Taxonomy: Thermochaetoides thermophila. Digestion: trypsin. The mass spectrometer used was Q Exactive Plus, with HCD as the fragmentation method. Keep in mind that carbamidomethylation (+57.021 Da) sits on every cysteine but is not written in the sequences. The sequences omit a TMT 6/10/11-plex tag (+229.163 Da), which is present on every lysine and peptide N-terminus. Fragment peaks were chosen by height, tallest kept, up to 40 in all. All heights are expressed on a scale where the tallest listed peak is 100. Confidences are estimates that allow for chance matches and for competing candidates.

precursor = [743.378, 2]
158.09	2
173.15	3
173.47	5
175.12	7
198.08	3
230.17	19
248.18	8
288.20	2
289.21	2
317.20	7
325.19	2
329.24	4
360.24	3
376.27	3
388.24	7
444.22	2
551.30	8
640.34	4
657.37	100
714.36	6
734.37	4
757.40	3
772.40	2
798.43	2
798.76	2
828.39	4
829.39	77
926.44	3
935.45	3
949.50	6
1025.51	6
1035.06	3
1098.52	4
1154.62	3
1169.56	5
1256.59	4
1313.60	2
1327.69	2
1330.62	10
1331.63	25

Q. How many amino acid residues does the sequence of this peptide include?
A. Number of residues: 11.

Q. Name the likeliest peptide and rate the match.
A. SAYYDPVQGTR - 0.99

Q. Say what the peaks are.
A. 175.12 y1+; 657.37 y6+; 772.40 y7+; 935.45 y8+; 1098.52 y9+; 1169.56 y10+; 317.20 b1+; 388.24 b2+; 551.30 b3+; 714.36 b4+; 829.39 b5+; 926.44 b6+; 1025.51 b7+; 158.09 y1-NH3+; 444.22 y4-NH3+; 640.34 y6-NH3+; 289.21 a1+; 360.24 a2+; 734.37 parent-H2O++; 325.19 int(PVQ); 230.17 whole tag

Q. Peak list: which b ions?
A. b1, b2, b3, b4, b5, b6 and b7.